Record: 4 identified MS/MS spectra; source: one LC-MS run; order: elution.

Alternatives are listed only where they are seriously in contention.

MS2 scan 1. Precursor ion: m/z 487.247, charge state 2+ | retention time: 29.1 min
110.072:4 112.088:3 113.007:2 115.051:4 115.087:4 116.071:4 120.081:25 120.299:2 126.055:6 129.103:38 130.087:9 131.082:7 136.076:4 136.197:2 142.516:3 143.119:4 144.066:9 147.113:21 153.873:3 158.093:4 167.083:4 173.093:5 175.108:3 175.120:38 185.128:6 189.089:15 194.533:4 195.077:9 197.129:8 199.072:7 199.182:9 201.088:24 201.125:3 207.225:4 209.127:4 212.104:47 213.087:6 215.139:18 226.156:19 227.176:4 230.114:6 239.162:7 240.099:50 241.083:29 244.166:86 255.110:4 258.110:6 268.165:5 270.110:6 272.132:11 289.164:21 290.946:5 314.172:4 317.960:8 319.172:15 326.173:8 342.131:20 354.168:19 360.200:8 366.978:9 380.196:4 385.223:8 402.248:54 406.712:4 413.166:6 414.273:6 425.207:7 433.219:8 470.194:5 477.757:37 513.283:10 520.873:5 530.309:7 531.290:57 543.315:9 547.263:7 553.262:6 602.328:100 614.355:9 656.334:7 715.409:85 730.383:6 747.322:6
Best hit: QEIAEINR picked at isotope +1
P(correct): 0.85
Modified residues: none | Share of listed intensity explained: 49%
Assignments: 112.088 is Imm-R-NH3; 158.093 is y1-NH3; 173.093 is int(AE-CO); 175.120 is y1; 185.128 is int(IA); 201.088 is int(AE); 230.114 is a2; 240.099 is b2-H2O; 241.083 is b2-NH3; 258.110 is b2; 289.164 is y2; 314.172 is int(EIA); 354.168 is b3-NH3; 385.223 is y3-NH3; 402.248 is y3; 425.207 is b4-NH3; 477.757 is p-H2O++; 513.283 is y4-H2O; 531.290 is y4; 553.262 is b5-H2O; 602.328 is y5; 715.409 is y6

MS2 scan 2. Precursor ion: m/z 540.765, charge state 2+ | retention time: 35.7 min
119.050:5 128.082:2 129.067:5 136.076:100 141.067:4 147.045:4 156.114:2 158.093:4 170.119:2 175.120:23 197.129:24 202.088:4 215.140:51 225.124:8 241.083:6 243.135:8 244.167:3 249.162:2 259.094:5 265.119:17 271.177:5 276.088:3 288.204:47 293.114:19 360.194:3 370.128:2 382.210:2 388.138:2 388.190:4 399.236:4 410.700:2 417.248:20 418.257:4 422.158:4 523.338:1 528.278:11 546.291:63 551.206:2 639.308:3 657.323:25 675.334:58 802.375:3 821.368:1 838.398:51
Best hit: Q(deam)LYEEEIR
P(correct): 0.99
Modified residues: deamidation on Q1 | Share of listed intensity explained: 87%
Assignments: 136.076 is Imm-Y; 158.093 is y1-NH3; 175.120 is y1; 215.140 is a2; 225.124 is b2-H2O; 241.083 is int(EE-H2O); 243.135 is b2; 259.094 is int(EE); 265.119 is int(YE-CO); 271.177 is y2-NH3; 288.204 is y2; 293.114 is int(YE); 370.128 is int(EEE-H2O); 388.138 is int(EEE); 388.190 is b3-H2O; 399.236 is y3-H2O; 410.700 is y6-H2O++; 417.248 is y3; 422.158 is int(YEE); 528.278 is y4-H2O; 546.291 is y4; 657.323 is y5-H2O; 675.334 is y5; 821.368 is y6-NH3; 838.398 is y6

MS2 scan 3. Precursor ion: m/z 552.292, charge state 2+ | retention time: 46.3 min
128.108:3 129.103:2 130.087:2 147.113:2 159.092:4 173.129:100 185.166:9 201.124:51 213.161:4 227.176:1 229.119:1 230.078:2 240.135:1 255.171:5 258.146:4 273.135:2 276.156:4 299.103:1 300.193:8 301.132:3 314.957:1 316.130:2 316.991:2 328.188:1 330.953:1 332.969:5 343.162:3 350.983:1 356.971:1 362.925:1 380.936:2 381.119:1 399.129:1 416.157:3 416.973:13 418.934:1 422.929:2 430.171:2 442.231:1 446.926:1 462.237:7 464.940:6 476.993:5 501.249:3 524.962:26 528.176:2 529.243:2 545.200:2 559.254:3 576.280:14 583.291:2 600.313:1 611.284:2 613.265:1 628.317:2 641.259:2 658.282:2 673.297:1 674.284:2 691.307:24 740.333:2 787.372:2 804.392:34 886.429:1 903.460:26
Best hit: SLVLDNWEK
P(correct): 0.99
Modified residues: none | Share of listed intensity explained: 76%
Assignments: 129.103 is y1-H2O; 130.087 is y1-NH3; 147.113 is y1; 159.092 is Imm-W; 173.129 is a2; 185.166 is int(LV-CO); 201.124 is b2; 213.161 is int(LV); 229.119 is int(LD); 230.078 is int(DN); 258.146 is y2-H2O; 273.135 is int(NW-CO); 276.156 is y2; 300.193 is b3; 301.132 is int(NW); 316.130 is int(WE); 328.188 is int(VLD); 343.162 is int(LDN); 416.157 is int(DNW); 430.171 is int(NWE); 442.231 is int(VLDN); 462.237 is y3; 529.243 is int(LDNW); 545.200 is int(DNWE); 559.254 is y4-NH3; 576.280 is y4; 673.297 is y5-H2O; 674.284 is y5-NH3; 691.307 is y5; 787.372 is y6-NH3; 804.392 is y6; 886.429 is y7-NH3; 903.460 is y7

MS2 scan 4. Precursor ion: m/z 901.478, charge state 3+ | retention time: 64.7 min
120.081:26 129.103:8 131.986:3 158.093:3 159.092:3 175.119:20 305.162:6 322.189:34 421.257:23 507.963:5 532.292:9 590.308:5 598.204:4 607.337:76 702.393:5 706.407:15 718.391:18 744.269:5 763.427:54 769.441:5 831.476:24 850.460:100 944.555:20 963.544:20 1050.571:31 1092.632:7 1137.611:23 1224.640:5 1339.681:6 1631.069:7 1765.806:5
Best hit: KNAFASVILFGTNNSSSISGVWVFR picked at isotope +1
P(correct): 0.90
Modified residues: none | Share of listed intensity explained: 90%
Assignments: 120.081 is Imm-F; 158.093 is y1-NH3; 159.092 is Imm-W; 175.119 is y1; 305.162 is y2-NH3; 322.189 is y2; 421.257 is y3; 532.292 is b5; 590.308 is y4-NH3; 607.337 is y4; 706.407 is y5; 718.391 is b7; 763.427 is y6; 831.476 is b8; 850.460 is y7; 944.555 is b9; 963.544 is y8; 1050.571 is y9; 1137.611 is y10; 1224.640 is y11

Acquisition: The sample is from Homo sapiens. Cleavage enzyme: trypsin. Fragmented by HCD.